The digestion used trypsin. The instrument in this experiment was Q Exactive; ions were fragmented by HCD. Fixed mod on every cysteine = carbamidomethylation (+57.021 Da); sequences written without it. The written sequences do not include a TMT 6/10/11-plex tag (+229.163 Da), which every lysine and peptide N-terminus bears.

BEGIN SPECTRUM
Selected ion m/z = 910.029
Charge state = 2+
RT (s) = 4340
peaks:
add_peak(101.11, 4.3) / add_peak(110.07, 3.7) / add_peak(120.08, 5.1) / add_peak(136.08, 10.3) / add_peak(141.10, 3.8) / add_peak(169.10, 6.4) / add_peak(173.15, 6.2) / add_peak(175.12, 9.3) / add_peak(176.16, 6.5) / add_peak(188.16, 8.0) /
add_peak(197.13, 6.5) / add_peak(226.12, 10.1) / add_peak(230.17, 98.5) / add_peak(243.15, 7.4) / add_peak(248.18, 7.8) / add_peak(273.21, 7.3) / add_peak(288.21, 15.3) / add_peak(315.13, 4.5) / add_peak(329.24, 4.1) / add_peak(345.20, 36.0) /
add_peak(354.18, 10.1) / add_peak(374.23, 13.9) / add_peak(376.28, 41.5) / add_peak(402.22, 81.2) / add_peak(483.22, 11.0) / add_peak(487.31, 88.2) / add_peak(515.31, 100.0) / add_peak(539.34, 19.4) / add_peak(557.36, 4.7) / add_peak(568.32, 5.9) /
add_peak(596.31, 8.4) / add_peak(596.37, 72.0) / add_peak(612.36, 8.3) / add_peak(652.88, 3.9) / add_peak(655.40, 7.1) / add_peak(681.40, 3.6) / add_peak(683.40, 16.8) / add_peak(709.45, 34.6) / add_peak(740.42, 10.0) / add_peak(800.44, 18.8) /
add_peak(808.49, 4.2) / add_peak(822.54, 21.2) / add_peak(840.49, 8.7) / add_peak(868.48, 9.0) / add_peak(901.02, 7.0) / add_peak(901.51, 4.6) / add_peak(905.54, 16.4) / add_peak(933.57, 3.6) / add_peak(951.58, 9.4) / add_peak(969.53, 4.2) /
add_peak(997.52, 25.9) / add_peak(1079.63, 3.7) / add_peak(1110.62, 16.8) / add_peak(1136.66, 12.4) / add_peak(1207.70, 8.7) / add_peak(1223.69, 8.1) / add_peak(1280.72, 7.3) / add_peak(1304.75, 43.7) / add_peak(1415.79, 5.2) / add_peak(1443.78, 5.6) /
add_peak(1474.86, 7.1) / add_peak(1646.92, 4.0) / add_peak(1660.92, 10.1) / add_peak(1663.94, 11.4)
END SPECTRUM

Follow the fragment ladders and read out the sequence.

With m/z 910.029 and charge 2+, the precursor has a neutral mass of 1818.043 Da.

Reading the y ions from the C-terminus, with water plus a proton (19.018) as the start:
y1 376.28: +357.26 = K(+229.16)
y2 539.34: +163.06 = Y
y3 596.37: +57.03 = G
y4 709.45: +113.08 = L/I
y5 822.54: +113.09 = L/I
y6 951.58: +129.04 = E
y8 1136.66: +185.08 = a mass that would fit A + N, or G + Q
y9 1207.70: +71.04 = A
y10 1304.75: +97.05 = P
y12 1474.86: +170.11 = a mass that would fit A + V, or G + L/I
Step from the final y ion to the whole peptide (MH+): 344.19 = D with the terminal +229.16

In the b series, reading runs from the N-terminus and begins at a proton (1.007):
b1 345.20: +344.19 = D with the terminal +229.16
b2 402.22: +57.02 = G
b3 515.31: +113.09 = L/I
b4 612.36: +97.05 = P
b5 683.40: +71.04 = A
b6 740.42: +57.02 = G
b7 868.48: +128.06 = Q
b8 997.52: +129.04 = E
b9 1110.62: +113.10 = L/I
b10 1223.69: +113.07 = L/I
b11 1280.72: +57.03 = G
b12 1443.78: +163.06 = Y
From the final b ion to the whole peptide (MH+ minus water): 357.26 = K(+229.16)

Match: DGLPAGQELLGYK, calculated mass 1818.029 Da. The steps do not tell L from I, so the letters chosen there are not shown by the ladders.

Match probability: 99%
Explained peaks:
m/z 136.08: imm Y
m/z 141.10: internal PA-CO
m/z 169.10: internal PA
m/z 226.12: internal PAG
m/z 230.17: whole tag
m/z 315.13: internal GQE
m/z 345.20: b1
m/z 354.18: internal PAGQ
m/z 374.23: a2
m/z 376.28: y1
m/z 402.22: b2
m/z 483.22: internal PAGQE
m/z 487.31: a3
m/z 515.31: b3
m/z 539.34: y2
m/z 596.31: internal PAGQEL
m/z 596.37: y3
m/z 612.36: b4
m/z 652.88: y10^2
m/z 655.40: a5
m/z 683.40: b5
m/z 709.45: y4
m/z 740.42: b6
m/z 822.54: y5
m/z 840.49: a7
m/z 868.48: b7
m/z 901.02: prec-H2O^2
m/z 901.51: prec-NH3^2
m/z 933.57: y6-H2O
m/z 951.58: y6
m/z 969.53: a8
m/z 997.52: b8
m/z 1110.62: b9
m/z 1136.66: y8
m/z 1207.70: y9
m/z 1223.69: b10
m/z 1280.72: b11
m/z 1304.75: y10
m/z 1415.79: a12
m/z 1443.78: b12
m/z 1474.86: y12